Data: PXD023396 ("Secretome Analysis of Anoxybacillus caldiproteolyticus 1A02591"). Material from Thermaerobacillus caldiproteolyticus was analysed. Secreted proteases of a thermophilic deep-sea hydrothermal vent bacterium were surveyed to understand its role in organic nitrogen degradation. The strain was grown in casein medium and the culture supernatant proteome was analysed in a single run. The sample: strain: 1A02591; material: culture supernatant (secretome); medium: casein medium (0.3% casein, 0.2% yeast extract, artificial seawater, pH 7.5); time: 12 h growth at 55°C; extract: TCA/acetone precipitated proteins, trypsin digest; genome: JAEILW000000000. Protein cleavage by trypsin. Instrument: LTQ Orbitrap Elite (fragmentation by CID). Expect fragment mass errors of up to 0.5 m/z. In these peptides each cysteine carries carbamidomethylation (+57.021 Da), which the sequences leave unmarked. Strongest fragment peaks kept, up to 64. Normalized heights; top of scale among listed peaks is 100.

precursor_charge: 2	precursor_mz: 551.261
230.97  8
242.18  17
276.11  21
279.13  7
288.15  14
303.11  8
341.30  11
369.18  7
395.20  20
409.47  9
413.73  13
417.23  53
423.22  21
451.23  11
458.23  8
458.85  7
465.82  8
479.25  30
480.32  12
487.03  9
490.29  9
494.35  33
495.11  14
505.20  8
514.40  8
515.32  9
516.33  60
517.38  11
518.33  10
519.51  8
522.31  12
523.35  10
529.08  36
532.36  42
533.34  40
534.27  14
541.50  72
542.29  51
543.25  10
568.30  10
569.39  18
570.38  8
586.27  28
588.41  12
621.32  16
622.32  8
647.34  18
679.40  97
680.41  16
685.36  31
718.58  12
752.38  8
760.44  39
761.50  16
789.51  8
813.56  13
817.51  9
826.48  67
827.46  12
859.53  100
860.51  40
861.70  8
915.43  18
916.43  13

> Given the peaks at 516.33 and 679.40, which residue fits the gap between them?
Observed 163.07, residue mass 163.06, matched to tyrosine (Y).

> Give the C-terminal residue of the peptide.
R, that is, arginine.

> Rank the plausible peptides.
1. SGMFYVNQR (confidence 99%)

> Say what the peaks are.
  276.11 b3
  303.11 y2
  413.73 y6++
  417.23 y3
  423.22 b4
  479.25 y7++
  516.33 y4
  517.38 y4 isotope
  568.30 b5-H2O
  586.27 b5
  679.40 y5
  680.41 y5 isotope
  685.36 b6
  826.48 y6
  827.46 y6 isotope